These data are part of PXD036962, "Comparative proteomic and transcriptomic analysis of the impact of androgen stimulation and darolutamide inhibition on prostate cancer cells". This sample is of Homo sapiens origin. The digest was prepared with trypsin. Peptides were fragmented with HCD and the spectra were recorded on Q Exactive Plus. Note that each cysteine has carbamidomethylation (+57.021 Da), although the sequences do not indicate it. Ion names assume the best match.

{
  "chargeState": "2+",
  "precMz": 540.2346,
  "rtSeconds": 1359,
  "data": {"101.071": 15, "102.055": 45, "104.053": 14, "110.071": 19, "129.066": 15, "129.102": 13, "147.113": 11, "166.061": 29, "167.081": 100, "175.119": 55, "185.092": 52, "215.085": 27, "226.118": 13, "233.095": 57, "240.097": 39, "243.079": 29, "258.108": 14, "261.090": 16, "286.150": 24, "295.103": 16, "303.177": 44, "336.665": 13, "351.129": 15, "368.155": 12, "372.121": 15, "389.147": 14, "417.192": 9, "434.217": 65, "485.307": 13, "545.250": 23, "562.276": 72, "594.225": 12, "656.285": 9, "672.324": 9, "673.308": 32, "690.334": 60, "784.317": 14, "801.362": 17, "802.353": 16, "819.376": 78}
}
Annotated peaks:
101.071: immonium Q
102.055: a1
104.053: immonium M
175.119: y1
233.095: a2
240.097: int EQ-H2O
243.079: b2-H2O
258.108: int EQ
261.090: b2
286.150: y2-NH3
303.177: y2
372.121: b3-H2O
389.147: int MEQ
417.192: y3-NH3
434.217: y3
545.250: y4-NH3
562.276: y4
673.308: y5-NH3
690.334: y5
801.362: y6-H2O
802.353: y6-NH3
819.376: y6
Candidates, best first:
  EMEQQMQR - confident, 99%
Calculated monoisotopic mass: 1078.4536 Da
Precursor mass error: +1.0 ppm
Explained intensity: 66%
Cleavages seen: 6 of 7
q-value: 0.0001
Source protein: Carnitine O-palmitoyltransferase 1, liver isoform (CPT1A, P50416)
Neutral mass: 1078.455 Da